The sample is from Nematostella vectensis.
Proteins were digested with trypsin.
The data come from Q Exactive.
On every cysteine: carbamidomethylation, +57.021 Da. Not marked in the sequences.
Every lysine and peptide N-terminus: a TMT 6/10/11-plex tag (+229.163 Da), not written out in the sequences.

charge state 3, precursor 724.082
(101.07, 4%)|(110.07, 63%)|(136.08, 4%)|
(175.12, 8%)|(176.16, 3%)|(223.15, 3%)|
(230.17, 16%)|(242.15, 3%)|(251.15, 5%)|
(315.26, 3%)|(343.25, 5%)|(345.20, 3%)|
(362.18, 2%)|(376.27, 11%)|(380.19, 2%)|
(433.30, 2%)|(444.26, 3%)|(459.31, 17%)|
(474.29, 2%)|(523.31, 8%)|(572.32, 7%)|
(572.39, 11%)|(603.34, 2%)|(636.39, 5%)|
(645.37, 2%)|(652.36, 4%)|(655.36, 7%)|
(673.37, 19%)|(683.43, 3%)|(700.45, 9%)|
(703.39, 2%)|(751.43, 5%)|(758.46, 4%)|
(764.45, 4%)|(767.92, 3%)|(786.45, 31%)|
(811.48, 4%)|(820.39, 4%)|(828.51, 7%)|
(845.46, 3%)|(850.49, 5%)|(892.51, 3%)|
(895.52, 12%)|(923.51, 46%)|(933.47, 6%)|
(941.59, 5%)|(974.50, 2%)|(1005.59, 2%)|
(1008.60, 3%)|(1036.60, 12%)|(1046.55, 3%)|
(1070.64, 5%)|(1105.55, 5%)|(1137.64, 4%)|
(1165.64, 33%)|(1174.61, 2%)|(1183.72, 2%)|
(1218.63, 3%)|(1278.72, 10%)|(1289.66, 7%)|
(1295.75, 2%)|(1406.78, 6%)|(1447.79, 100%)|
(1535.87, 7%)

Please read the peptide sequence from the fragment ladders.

The precursor appears at m/z 724.082 with charge 3+; its neutral mass is 2169.224 Da.

For the y series, read from the C-terminus and start from water plus a proton (19.018):
y1 376.27: +357.25 = K(+229.16)
y2 523.31: +147.04 = M(+15.99)
y3 636.39: +113.08 = L/I
y4 764.45: +128.06 = Q
y5 892.51: +128.06 = Q
y6 1005.59: +113.08 = L/I
Step from the last y ion to MH+: 1164.64 = unidentified residues

The b series is read from the N-terminus and starts from a proton (1.007):
b1 345.20: +344.19 = D with the terminal +229.16
b2 444.26: +99.06 = V
b3 572.32: +128.06 = Q
b4 673.37: +101.05 = T
b5 786.45: +113.08 = L/I
b6 923.51: +137.06 = H
b7 1036.60: +113.09 = L/I
b8 1165.64: +129.04 = E
b9 1278.72: +113.08 = L/I
b10 1406.78: +128.06 = Q

The matched peptide is DVQTLHLELQQIM[+15.9949]K, calculated mass 2169.223 Da. These steps cannot tell L from I.

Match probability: 0.99
Labelled peaks:
mz,ion
101.07,immonium Q
110.07,immonium H
223.15,int. LH-CO
230.17,cleaved tag
242.15,int. LQ
251.15,int. LH
345.20,b1
362.18,int. HLE-H2O
376.27,y1
380.19,int. HLE
444.26,b2
459.31,y2-CH4SO
523.31,y2
572.32,b3
572.39,y3-CH4SO
636.39,y3
645.37,a4
655.36,b4-H2O
673.37,b4
700.45,y4-CH4SO
758.46,a5
764.45,y4
767.92,b11²⁺
786.45,b5
828.51,y5-CH4SO
892.51,y5
895.52,a6
923.51,b6
941.59,y6-CH4SO
1005.59,y6
1008.60,a7
1036.60,b7
1070.64,y7-CH4SO
1137.64,a8
1165.64,b8
1183.72,y8-CH4SO
1278.72,b9
1406.78,b10